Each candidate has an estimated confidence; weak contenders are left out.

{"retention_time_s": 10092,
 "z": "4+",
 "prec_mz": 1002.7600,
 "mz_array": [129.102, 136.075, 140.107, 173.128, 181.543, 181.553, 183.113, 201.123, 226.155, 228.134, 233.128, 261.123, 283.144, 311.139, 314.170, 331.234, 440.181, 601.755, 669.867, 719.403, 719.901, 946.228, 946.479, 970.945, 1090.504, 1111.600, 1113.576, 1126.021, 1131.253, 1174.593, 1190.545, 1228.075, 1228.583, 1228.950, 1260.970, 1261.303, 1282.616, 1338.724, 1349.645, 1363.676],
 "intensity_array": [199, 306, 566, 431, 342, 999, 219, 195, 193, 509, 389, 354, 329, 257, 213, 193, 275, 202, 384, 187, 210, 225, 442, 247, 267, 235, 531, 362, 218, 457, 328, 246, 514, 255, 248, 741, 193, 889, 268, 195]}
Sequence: INPYMSSPC[Carbamidomethyl]HIEMILTEK[Propionyl]EQIVPKPEEEVAQK[Propionyl]K - doubtful, 35%; or anything else - leaning, 65%
Ions assigned:
| m/z | ion |
|---|---|
| 129.102 | y1-H2O |
| 136.075 | immonium Y |
| 228.134 | b2 |
| 331.234 | y2 |
| 669.867 | y11^2+ |
| 719.403 | y12^2+ |
| 719.901 | y12^2+ M+1 |
| 1111.600 | y18^2+ |
| 1113.576 | y9 |
| 1260.970 | y31^3+ |
| 1261.303 | y31^3+ M+1 |
| 1338.724 | y11 |

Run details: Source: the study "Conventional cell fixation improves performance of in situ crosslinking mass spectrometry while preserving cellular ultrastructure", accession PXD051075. Species listed for the study: Escherichia coli and Homo sapiens. Recorded for this sample: strain: A549; material: cells; treatment: 4% formaldehyde fixation; dose: 1 mM labeling reagent; time: 30 min labeling; medium: Ham's F-12K with 10% FBS. Cleavage enzyme: trypsin. Note that the data were acquired on Orbitrap Eclipse with HCD fragmentation.